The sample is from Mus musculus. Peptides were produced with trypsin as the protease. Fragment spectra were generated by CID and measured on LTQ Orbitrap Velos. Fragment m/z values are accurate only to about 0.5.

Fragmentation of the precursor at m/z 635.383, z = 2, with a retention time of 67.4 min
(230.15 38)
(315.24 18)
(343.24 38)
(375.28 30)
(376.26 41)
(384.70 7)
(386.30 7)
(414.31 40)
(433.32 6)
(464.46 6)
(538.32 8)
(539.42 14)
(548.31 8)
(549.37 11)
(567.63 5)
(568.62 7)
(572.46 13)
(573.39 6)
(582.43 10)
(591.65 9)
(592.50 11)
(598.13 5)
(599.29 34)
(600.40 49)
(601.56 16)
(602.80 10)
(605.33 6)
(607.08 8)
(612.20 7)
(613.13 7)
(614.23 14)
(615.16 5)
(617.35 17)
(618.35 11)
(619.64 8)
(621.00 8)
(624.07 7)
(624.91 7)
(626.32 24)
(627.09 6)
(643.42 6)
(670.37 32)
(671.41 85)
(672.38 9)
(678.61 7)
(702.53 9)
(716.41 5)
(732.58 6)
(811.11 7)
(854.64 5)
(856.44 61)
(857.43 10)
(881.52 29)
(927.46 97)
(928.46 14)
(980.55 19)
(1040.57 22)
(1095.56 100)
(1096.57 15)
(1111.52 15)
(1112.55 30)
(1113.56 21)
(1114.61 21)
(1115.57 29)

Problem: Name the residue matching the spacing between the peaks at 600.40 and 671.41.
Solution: Here the gap is 71.01, a match for alanine (A) with its residue mass of 71.04.

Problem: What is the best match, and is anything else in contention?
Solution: [TMT6plex]-LAWAPLVDR
Probability: 99%
Other contenders: none found

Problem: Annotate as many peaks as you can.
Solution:
1095.56: b8
927.46: y8
671.41: b4
856.44: y7
600.40: b3
414.31: b2
343.24: b1
599.29: y5
670.37: y6
881.52: b6
626.32: precursor-H2O(2+)
980.55: b7
315.24: a1
601.56: b3+i
1096.57: b8+i
928.46: y8+i
572.46: a3
857.43: y7+i
582.43: b3-H2O
672.38: b4+i
386.30: a2
643.42: a4
464.46: y8(2+)

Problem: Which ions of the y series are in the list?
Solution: y5, y6, y7 and y8.

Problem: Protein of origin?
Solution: Major facilitator superfamily domain-containing protein 3 (Mfsd3, Q5U419), residues 54 to 62.